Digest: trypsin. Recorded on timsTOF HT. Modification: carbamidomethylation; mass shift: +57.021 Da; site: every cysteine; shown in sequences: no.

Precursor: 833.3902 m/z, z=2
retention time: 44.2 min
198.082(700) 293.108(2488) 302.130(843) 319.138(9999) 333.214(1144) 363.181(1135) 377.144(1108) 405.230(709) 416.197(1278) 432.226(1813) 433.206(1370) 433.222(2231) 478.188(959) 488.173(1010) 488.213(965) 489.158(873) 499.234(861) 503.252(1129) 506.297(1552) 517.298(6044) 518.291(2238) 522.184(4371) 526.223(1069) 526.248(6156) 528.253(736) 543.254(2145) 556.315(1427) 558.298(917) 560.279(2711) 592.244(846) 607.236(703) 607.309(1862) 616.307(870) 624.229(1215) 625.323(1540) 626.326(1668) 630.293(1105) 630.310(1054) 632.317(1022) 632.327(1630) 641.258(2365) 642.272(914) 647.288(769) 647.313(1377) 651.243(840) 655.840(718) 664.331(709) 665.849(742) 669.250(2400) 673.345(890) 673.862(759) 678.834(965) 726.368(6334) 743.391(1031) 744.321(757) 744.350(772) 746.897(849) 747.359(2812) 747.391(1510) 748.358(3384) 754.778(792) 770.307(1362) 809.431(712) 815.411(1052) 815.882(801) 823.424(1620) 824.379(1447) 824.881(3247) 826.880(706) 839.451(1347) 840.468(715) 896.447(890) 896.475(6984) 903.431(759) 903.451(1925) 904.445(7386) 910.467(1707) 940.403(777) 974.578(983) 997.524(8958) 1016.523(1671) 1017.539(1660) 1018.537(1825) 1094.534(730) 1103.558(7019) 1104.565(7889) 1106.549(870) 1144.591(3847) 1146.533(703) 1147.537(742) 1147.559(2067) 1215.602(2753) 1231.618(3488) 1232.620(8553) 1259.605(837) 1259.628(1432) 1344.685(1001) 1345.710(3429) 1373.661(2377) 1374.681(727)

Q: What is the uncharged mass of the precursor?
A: Evaluating 2 × (m/z − 1.00728) gives 1664.766 Da.

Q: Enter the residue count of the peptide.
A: The peptide has 14 residues.

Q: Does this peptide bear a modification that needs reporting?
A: Negative.

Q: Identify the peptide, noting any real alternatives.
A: YENDFTGLTVYDTK (near certain)

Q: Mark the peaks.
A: 997.524 = y9 | 896.475 = y8 | 726.368 = y6 | 526.248 = y4 | 522.184 = b4 | 1144.591 = y10 | 824.881 = precursor-17^2 | 293.108 = b2 | 669.250 = b5 | 1373.661 = y12 | 641.258 = a5 | 607.309 = y5-18 | 625.323 = y5 | 824.379 = precursor-18^2 | 770.307 = b6 | 839.451 = y7 | 363.181 = y3 | 377.144 = internal NDF | 630.310 = y11^2 | 651.243 = b5-18 | 1259.605 = y11 | 940.403 = b8

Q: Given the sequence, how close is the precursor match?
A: The expected m/z is 833.3858, making the error +5.3 ppm.

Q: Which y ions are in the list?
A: y3, y4, y5, y6, y7, y8, y9, y10, y11 and y12.